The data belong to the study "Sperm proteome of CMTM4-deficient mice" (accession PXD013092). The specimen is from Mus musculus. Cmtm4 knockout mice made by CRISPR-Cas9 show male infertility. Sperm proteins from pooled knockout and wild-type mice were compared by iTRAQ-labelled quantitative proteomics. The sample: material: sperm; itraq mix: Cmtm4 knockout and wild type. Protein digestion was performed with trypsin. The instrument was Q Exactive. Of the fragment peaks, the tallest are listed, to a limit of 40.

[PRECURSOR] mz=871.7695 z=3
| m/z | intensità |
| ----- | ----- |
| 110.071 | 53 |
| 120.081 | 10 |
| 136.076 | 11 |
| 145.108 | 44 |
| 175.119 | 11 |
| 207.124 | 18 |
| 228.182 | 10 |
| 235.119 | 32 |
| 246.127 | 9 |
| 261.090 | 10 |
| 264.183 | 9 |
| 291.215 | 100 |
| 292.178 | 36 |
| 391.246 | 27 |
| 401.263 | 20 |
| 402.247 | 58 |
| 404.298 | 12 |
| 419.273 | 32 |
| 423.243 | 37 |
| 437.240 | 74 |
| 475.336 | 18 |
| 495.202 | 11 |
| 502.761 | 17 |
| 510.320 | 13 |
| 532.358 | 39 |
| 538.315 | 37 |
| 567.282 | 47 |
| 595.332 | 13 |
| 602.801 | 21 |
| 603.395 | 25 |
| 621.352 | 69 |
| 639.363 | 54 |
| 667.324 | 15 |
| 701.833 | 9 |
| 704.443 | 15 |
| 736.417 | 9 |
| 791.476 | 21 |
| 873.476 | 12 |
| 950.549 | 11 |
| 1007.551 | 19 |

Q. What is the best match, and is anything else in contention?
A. {"[iTRAQ4plex]-FVFTPHMEAEC[Carbamidomethyl]LSESTALQK[iTRAQ4plex]": "high, 99%"}

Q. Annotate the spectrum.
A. 291.215 is y1, 437.240 is b6++, 621.352 is b4-H2O, 402.247 is y2-NH3, 639.363 is b4, 110.071 is imm. H, 567.282 is b8++, 145.108 is cleaved tag, 532.358 is y3, 538.315 is b3, 292.178 is b1, 419.273 is y2, 235.119 is internal PH, 391.246 is b2, 603.395 is y4, 791.476 is y6, 602.801 is b9++, 401.263 is y2-H2O, 1007.551 is y8, 207.124 is internal PH-CO, 502.761 is b7++, 704.443 is y5, 667.324 is b10++, 510.320 is a3, 873.476 is b6, 495.202 is internal PHME, 120.081 is imm. F, 261.090 is internal ME, 264.183 is a1, 736.417 is b5

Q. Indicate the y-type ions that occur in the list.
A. y1, y2, y3, y4, y5, y6 and y8.

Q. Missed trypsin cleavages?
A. No, none.